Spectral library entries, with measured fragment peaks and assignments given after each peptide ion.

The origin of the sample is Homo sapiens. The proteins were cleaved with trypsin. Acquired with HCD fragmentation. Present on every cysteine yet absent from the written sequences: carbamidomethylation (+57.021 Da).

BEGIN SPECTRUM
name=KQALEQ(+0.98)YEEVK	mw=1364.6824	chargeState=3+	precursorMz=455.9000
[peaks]
101.071 [33][immonium Q] 102.055 [718][immonium E] 104.053 [65] 110.072 [117] 112.076 [16] 119.050 [31] 120.081 [222][b2-H2O++] 129.066 [33] 129.102 [364][y1-H2O] 130.050 [162]
130.087 [214][y1-NH3] 132.854 [14] 136.076 [999][immonium Y] 137.104 [17] 137.117 [31] 139.580 [19] 140.314 [16] 143.118 [35] 146.060 [19] 147.113 [348][y1]
155.117 [29] 157.133 [17][internal AL-CO] 167.081 [22] 175.119 [92] 183.112 [22] 185.128 [62][internal AL] 187.144 [233] 193.255 [16] 195.077 [26] 195.112 [26]
197.164 [64] 200.103 [23][internal QA] 201.124 [86][internal EV-CO] 207.147 [59] 213.088 [28] 213.123 [32] 215.139 [73][internal LE-CO] 217.138 [120] 222.124 [22] 228.171 [16][y2-H2O]
229.119 [17][internal EV] 231.097 [31][internal EQ(+0.98)-CO] 239.152 [17][b2-H2O] 240.134 [91][b2-NH3] 241.080 [144][internal EQ(+0.98)-H2O] 243.134 [28][internal LE] 246.181 [314][y2] 247.108 [112] 251.102 [37] 257.161 [36][b2]
258.145 [17] 259.093 [210][internal EQ(+0.98)] 265.119 [94][internal Q(+0.98)Y-CO] 267.108 [25] 275.104 [27] 293.115 [156][internal Q(+0.98)Y] 293.160 [27] 310.188 [39][b3-H2O] 311.171 [82][b3-NH3] 313.187 [73][internal QAL]
328.198 [225][b3] 330.248 [27] 334.167 [68][y5++] 345.319 [16] 357.215 [189][y3-H2O] 358.138 [20] 358.209 [23] 362.182 [24] 375.223 [115][y3] 380.191 [21]
386.203 [26] 397.214 [19] 398.068 [17] 404.149 [18] 422.156 [155][internal EQ(+0.98)Y] 424.259 [22][b4-NH3] 439.229 [36] 441.282 [242][b4] 486.257 [136][y4-H2O] 487.180 [19]
504.267 [293][y4] 552.306 [26] 570.322 [170][b5] 633.319 [36] 638.343 [19] 665.314 [77] 667.331 [309][y5] 681.352 [22][b6-H2O] 682.344 [22][b6-NH3] 695.323 [73]
699.370 [126][b6] 778.369 [110][y6-H2O] 796.369 [162][y6] 889.391 [59] 1213.338 [17] 1214.509 [16]
END SPECTRUM
Estimated probability: 99%

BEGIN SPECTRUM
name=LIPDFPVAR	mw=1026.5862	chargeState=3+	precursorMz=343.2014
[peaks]
101.071 [29] 104.679 [26] 113.059 [38] 115.075 [42] 120.081 [406][immonium F] 123.080 [51] 130.086 [30] 131.070 [35] 133.085 [34] 136.075 [29]
163.038 [999] 166.266 [27] 175.096 [56] 175.118 [234][y1] 177.101 [54] 185.092 [45][internal PD-CO] 197.127 [31][internal PV] 199.180 [375][a2] 213.087 [320][internal PD] 221.641 [121][y4++]
227.174 [52][b2] 239.148 [45] 245.010 [39] 246.155 [136][y2] 268.938 [35] 283.061 [60] 308.007 [46] 320.919 [47] 325.052 [56] 327.032 [35]
329.061 [52] 337.000 [33] 345.223 [123][y3] 360.152 [50][internal PDF] 442.275 [290][y4] 589.344 [183][y5] 704.363 [101][y6] 924.432 [33]
END SPECTRUM
Estimated probability: 99%

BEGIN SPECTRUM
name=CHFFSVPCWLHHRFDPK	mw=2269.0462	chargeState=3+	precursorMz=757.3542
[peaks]
159.091 [102][immonium W] 166.061 [36] 175.119 [42] 201.123 [31] 207.088 [45] 210.025 [32] 211.144 [34] 225.080 [33] 226.154 [164][y2-H2O] 233.165 [56]
244.165 [999][y2] 253.075 [136] 258.088 [41][internal PC] 261.159 [38] 267.148 [32][internal FF-CO] 270.102 [119][a2] 280.087 [36][b2-H2O] 281.070 [317] 285.133 [42][internal HF] 295.144 [53][internal FF]
298.096 [848][b2] 301.150 [65] 364.164 [78][internal FFS-H2O] 382.173 [64][internal FFS] 386.201 [28] 400.218 [98] 419.201 [35][internal RFD] 425.240 [31] 427.154 [37][b3-H2O] 428.136 [33]
430.229 [46] 444.166 [33][internal PCW] 445.165 [371][b3] 463.235 [29] 513.304 [51] 556.262 [121][internal HRFD] 557.259 [49] 564.238 [29][a4] 592.233 [71][b4] 615.330 [52]
625.287 [178] 643.368 [44] 661.250 [67][b5-H2O] 662.359 [60][y5] 670.628 [36] 676.301 [87] 679.265 [52][b5] 693.322 [135] 694.315 [63][internal PCWLH] 699.418 [97]
704.348 [36] 718.330 [40] 738.358 [37][y11-NH3++] 746.866 [203][y11++] 748.888 [30] 751.349 [41][prec-H2O+++] 751.674 [40][prec-NH3+++] 760.314 [162] 778.331 [120][b6] 791.871 [106]
796.395 [32][y12++] 796.897 [35][y12++ iso1] 799.419 [148][y6] 806.403 [64] 839.915 [78][y13++] 865.407 [215] 873.517 [46] 886.429 [35] 913.448 [143][y14++] 927.532 [35]
933.941 [41] 934.437 [55] 936.479 [163][y7] 978.483 [42] 986.984 [204][y15++] 992.480 [54] 1004.543 [47] 1004.938 [39][b15-H2O++] 1005.434 [103][b15-NH3++] 1013.949 [230][b15++]
1035.398 [35] 1049.565 [49][y8] 1096.572 [36] 1143.595 [39] 1152.515 [37] 1153.562 [42] 1155.579 [34] 1232.552 [48] 1235.637 [29][y9] 1249.568 [458]
1254.622 [41] 1258.624 [54] 1334.591 [28] 1343.694 [28] 1348.636 [48] 1435.669 [99] 1492.722 [165][y11] 1494.717 [40] 1582.737 [120] 1729.796 [133]
END SPECTRUM
Estimated probability: 99%